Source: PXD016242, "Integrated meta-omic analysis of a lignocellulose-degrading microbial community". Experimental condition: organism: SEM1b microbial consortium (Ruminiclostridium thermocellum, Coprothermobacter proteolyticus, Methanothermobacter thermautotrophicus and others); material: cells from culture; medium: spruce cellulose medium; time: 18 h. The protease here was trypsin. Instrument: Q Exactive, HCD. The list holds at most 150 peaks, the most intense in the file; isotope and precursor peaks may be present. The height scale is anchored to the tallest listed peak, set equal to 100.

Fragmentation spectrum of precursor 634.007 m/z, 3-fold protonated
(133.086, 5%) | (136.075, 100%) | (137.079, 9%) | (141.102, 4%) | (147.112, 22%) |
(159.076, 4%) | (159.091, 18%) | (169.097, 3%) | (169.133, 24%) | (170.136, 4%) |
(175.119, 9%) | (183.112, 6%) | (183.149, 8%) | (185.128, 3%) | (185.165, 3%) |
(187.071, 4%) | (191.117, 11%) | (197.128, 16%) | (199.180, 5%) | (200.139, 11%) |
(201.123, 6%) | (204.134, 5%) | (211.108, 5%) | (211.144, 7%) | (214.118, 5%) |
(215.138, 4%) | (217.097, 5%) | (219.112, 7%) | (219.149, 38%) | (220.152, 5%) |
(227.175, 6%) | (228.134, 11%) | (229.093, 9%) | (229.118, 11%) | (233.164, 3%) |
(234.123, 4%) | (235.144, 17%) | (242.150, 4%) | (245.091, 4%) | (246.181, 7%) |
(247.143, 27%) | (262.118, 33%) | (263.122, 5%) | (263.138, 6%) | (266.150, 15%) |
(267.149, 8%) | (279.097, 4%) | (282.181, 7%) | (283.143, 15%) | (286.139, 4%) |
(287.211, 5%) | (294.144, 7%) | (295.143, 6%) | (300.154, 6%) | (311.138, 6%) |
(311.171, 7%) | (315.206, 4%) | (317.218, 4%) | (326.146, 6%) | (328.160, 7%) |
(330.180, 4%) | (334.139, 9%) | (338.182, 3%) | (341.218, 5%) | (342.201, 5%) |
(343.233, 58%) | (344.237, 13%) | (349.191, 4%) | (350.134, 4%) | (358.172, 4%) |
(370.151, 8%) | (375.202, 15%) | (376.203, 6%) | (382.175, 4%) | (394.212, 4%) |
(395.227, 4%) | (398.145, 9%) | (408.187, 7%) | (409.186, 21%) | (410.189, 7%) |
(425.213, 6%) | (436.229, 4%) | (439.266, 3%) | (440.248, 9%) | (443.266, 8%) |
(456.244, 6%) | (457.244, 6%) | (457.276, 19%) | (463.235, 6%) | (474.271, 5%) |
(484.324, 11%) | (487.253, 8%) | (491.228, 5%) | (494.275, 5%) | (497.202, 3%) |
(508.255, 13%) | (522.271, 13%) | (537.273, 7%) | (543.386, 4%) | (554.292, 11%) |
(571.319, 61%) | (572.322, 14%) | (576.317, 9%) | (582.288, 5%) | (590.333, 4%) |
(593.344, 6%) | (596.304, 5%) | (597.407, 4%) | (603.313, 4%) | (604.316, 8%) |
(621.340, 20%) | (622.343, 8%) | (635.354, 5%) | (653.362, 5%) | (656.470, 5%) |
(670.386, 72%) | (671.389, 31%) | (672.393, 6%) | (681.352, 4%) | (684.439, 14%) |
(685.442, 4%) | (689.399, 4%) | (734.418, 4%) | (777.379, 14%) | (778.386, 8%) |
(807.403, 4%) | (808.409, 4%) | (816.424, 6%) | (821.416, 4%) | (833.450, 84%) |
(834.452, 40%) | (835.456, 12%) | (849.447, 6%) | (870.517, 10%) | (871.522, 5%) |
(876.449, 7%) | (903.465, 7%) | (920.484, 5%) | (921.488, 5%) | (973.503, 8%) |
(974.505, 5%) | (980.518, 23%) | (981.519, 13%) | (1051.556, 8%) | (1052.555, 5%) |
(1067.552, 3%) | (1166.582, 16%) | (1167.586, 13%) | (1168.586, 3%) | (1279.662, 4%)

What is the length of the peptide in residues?
Residue count: 16.

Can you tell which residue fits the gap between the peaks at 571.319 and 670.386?
Gap of 99.067 observed, consistent with residue mass 99.068 for valine (V).

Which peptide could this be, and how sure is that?
1. VFFNLLDAFYVNNPVK (0.99)

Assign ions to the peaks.
136.08 imm. Y, 137.08 imm. Y iso1, 147.11 y1, 159.08 DA-CO internal, 169.13 PV-CO internal, 170.14 PV-CO internal iso1, 187.07 DA internal, 191.12 AF-CO internal, 197.13 PV internal, 199.18 LL-CO internal, 200.14 NL-CO internal, 201.12 LD-CO internal, 214.12 VN internal, 219.11 AF internal, 219.15 a2, 220.15 a2 iso1, 227.18 LL internal, 228.13 NL internal, 229.09 NN internal, 229.12 LD internal, 234.12 FN-CO internal, 235.14 YV-CO internal, 246.18 y2, 247.14 b2, 262.12 FN internal, 263.12 FN internal iso1, 263.14 YV internal, 267.15 FF-CO internal, 283.14 FY-CO internal, 295.14 FF internal, 300.15 LDA internal, 311.14 FY internal, 311.17 NPV internal, 326.15 NNP internal, 328.16 VNN internal, 334.14 DAF internal, 341.22 NLL internal, 342.20 LLD internal, 343.23 y3, 344.24 y3 iso1, 375.20 FNL internal, 376.20 FNL internal iso1, 382.18 AFY internal, 394.21 b3, 409.19 FFN internal, 410.19 FFN internal iso1, 425.21 VNNP internal, 439.27 y4-H2O, 440.25 y4-NH3, 456.24 NLLD internal, 457.28 y4, 491.23 b4-NH3, 497.20 DAFY internal, 508.26 b4, 522.27 FFNL internal, 554.29 y5-NH3, 571.32 y5, 572.32 y5 iso1, 593.34 a5, 604.32 b5-NH3, 621.34 b5, 622.34 b5 iso1, 653.36 y6-NH3, 670.39 y6, 671.39 y6 iso1, 672.39 y6 iso2, 734.42 b6, 816.42 y7-NH3, 833.45 y7, 834.45 y7 iso1, 835.46 y7 iso2, 849.45 b7, 903.47 b8-NH3, 920.48 b8, 921.49 b8 iso1, 980.52 y8, 981.52 y8 iso1, 1051.56 y9, 1052.56 y9 iso1, 1067.55 b9, 1166.58 y10, 1167.59 y10 iso1, 1168.59 y10 iso2, 1279.66 y11

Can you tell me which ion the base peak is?
You are looking at imm. Y at m/z 136.075, which corresponds to the immonium ion of tyrosine.

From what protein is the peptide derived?
Peptidase M16 domain protein (Cthe_0985, A3DE38, Acetivibrio thermocellus), residues 156 to 171.

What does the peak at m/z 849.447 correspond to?
m/z 849.447 is b7: the first 7 residues (VFFNLLD), charge 1+.